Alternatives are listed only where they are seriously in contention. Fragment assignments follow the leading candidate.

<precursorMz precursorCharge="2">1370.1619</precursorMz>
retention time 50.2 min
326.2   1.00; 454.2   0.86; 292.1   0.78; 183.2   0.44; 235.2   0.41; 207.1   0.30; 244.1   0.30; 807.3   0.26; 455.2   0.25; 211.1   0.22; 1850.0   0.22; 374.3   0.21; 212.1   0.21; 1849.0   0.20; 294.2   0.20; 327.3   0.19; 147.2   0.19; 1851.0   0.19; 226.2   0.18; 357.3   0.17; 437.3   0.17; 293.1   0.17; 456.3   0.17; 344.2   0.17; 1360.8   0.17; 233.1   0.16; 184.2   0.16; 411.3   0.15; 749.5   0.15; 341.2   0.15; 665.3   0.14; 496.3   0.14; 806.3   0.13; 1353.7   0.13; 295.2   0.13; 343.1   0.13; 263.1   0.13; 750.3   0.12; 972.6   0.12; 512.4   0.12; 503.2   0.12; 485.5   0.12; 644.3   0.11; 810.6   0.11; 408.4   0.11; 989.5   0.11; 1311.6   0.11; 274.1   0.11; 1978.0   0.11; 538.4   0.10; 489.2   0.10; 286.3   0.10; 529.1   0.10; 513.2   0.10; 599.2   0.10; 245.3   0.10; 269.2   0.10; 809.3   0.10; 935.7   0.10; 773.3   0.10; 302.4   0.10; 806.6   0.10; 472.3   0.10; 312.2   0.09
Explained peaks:
y1 147.2
a2 207.1
b2 235.2
b3-18 274.1
b3 292.1
y2 294.2
a4 411.3
y4 538.4
y6 749.5
y7 806.3
y13-18^2+ 810.6
y8 935.7
b9-17 972.6
b9 989.5
Candidates, best first: {"SFGFPLDKPLYDFNYEGPNMLFK": "90%"}
Intensity explained: 24%
Backbone bonds with an ion: 9 of 22

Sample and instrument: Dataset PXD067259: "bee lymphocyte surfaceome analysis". Material from Apis mellifera was analysed. Recorded for this sample: material: hemocytes; extract: cell-surface tryptic shaving peptides. The protease used was trypsin. Note that the data were acquired on Orbitrap Exploris 240 with HCD fragmentation. Fragments were measured at unit resolution, so match them within 0.5 m/z.